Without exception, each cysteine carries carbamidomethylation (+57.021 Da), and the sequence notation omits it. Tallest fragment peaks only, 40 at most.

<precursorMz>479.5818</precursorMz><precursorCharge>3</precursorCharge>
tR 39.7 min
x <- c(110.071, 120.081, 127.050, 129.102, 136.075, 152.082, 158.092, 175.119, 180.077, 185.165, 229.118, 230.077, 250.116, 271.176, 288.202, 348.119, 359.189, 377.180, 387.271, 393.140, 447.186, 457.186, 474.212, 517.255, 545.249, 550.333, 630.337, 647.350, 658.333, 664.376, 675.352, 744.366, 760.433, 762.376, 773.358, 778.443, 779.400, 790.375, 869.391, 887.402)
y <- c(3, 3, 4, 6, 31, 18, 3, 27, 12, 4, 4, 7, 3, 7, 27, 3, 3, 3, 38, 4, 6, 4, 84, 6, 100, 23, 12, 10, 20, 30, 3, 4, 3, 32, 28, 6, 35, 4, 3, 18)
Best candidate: RMADALDNYVIR
Certainty: 99%
Lower-ranked matches: -
Modifications: none | Calculated monoisotopic mass: 1435.7242 Da | Precursor mass error: -0.4 ppm | Explained intensity: 87% | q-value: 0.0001 | From protein: Propionyl-CoA carboxylase alpha chain, mitochondrial (PCCA, P05165) | Measured neutral mass: 1435.724 Da | Order taken from the database: R1-A3
Peak identities:
mz,ion
136.075,Y immonium
158.092,y1-NH3
175.119,y1
229.118,LD internal
230.077,DN internal
271.176,y2-NH3
288.202,y2
359.189,b3
377.180,NYV internal
387.271,y3
393.140,DNY internal
457.186,b4-NH3
474.212,b4
517.255,a5
545.249,b5
550.333,y4
630.337,a6
647.350,y5-NH3
658.333,b6
664.376,y5
762.376,y6-NH3
773.358,b7
779.400,y6
869.391,b8-H2O
887.402,b8

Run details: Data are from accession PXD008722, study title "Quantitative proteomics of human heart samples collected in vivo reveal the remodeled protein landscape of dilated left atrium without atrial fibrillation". The sample is from Homo sapiens. Experimental condition: material: right atrium biopsy; clinical group: mitral valve regurgitation; fraction: 4. The peptides result from digestion with trypsin. Measured on Q Exactive (HCD).